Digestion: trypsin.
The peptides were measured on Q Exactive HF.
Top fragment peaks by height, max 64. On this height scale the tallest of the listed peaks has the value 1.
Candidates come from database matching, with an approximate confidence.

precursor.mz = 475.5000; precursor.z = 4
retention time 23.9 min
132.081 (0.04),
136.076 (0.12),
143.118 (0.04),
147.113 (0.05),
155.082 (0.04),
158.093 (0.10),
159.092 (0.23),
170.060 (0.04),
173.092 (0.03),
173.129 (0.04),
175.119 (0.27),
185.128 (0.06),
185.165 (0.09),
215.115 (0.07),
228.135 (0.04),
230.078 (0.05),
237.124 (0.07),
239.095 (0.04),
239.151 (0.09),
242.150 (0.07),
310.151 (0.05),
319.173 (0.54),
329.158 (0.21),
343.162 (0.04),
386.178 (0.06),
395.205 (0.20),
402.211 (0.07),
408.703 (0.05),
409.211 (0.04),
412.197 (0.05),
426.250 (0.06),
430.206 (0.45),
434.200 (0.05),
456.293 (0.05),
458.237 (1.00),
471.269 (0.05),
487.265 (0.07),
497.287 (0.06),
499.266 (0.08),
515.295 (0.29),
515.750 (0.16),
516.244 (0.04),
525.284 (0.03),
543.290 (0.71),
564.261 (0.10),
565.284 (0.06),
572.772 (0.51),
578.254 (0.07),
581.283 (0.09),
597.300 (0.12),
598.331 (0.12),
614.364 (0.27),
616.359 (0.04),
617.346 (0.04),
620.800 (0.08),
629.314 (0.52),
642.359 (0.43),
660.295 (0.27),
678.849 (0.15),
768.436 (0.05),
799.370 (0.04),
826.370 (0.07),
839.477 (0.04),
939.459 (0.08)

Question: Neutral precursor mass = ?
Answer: 1897.971 Da, the result of (m/z minus 1.00728) times 4.

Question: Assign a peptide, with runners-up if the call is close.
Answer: RGDTLVLNDVRPEDSGR
Confidence: 99%

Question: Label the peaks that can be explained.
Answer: y1 175.119, y3 319.173, y4 434.200, y6 660.295, y7 2+ 408.703, y8 2+ 458.237, y9 2+ 515.750, y10 2+ 572.772, y11 2+ 629.314, y12 2+ 678.849, b3 329.158, b4 430.206, b5 543.290, b6 642.359, y1-NH3 158.093, y2-NH3 215.115, y7-NH3 799.370, y10-NH3 2+ 564.261, y11-NH3 2+ 620.800, b4-H2O 412.197, b5-H2O 525.284, a4 402.211, a5 515.295, a6 614.364, int. LN 228.135, int. ND 230.078, int. LND 343.162

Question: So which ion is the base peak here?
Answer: At m/z 458.237 the ion is y8 2+, which denotes the last 8 residues (VRPEDSGR), charge 2+.